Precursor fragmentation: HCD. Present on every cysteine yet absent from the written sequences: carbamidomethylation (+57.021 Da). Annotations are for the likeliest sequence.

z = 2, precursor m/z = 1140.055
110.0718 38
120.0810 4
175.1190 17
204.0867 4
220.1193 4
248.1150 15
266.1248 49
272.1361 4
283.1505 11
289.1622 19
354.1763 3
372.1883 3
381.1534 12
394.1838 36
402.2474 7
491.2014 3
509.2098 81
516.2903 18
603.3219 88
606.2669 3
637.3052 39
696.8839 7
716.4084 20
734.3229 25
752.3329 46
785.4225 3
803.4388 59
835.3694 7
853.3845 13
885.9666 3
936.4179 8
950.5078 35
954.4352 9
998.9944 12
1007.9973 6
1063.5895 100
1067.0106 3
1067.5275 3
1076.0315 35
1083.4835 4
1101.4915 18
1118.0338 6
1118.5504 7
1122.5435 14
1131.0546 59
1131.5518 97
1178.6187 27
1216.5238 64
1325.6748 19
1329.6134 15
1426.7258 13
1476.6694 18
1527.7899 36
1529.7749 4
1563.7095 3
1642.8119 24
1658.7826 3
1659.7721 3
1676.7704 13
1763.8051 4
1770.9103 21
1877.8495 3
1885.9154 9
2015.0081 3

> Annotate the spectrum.
y1 175.1190 | y2 289.1622 | y3 402.2474 | y4 516.2903 | y5 603.3219 | y6 716.4084 | y7 803.4388 | y8 950.5078 | y9 1063.5895 | y10 1178.6187 | y11 1325.6748 | y12 1426.7258 | y13 1527.7899 | y14 1642.8119 | y15 1770.9103 | y15²⁺ 885.9666 | y16 1885.9154 | y18²⁺ 1076.0315 | b3 266.1248 | b4 394.1838 | b5 509.2098 | b6 637.3052 | b7 752.3329 | b8 853.3845 | b9 954.4352 | b10 1101.4915 | b11 1216.5238 | b12 1329.6134 | b13 1476.6694 | b14 1563.7095 | b15 1676.7704 | b16 1763.8051 | b17 1877.8495 | y2-NH3 272.1361 | y7-H2O 785.4225 | y17-NH3²⁺ 998.9944 | y18-H2O²⁺ 1067.0106 | y18-NH3²⁺ 1067.5275 | b3-H2O 248.1150 | b5-H2O 491.2014 | b7-H2O 734.3229 | b8-H2O 835.3694 | b9-H2O 936.4179 | b10-H2O 1083.4835 | b15-H2O 1658.7826 | b15-NH3 1659.7721 | p-H2O²⁺ 1131.0546 | p-NH3²⁺ 1131.5518 | int. QDK 372.1883 | int. HQD 381.1534 | immonium H 110.0718 | immonium F 120.0810

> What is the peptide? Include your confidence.
AGHQDKDTTFDLFSISNINR 99%

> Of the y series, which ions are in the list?
y1, y2, y3, y4, y5, y6, y7, y8, y9, y10, y11, y12, y13, y14, y15, y16 and y18.